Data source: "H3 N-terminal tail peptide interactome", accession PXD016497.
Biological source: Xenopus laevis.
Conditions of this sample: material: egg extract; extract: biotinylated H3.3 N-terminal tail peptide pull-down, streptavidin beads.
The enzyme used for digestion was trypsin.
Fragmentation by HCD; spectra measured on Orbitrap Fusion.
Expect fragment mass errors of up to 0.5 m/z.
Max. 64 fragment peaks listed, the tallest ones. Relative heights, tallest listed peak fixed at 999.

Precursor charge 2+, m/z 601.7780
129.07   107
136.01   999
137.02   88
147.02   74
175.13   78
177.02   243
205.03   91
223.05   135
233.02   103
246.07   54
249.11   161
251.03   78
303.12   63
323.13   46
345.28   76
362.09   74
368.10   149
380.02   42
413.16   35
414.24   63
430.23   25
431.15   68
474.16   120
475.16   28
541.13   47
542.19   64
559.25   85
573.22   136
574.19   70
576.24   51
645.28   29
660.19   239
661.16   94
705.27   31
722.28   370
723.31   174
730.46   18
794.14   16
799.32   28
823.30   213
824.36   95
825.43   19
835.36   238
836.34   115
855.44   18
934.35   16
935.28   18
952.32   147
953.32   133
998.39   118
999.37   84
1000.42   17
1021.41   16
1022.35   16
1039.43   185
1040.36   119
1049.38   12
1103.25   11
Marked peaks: y1 +R at 175.13 | y2 +A at 246.07 | y3 +V at 345.28 | y4 +E at 474.16 | y5 +W at 660.19 | y6 +Y at 823.30 | y7 +E at 952.32 | y8 +S at 1039.43 | b2 +YS at 251.03 | b3 +E at 380.02 | y7-H2O at 934.35 | y8-H2O at 1021.41 | b2-H2O at 233.02 | b3-H2O at 362.09 | a2 at 223.05 | y4 isotope at 475.16 | y5 isotope at 661.16 | y6 isotope at 824.36 | y8 isotope at 1040.36
Leading candidate: YSEYWEVAR
Estimated probability: 99%
PTMs: none
Error: +0.9 ppm
Share of listed intensity explained: 32%
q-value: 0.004
Observed mass: 1201.541 Da
Cleavage: one end was not made by the enzyme
Stretches of unproven order: none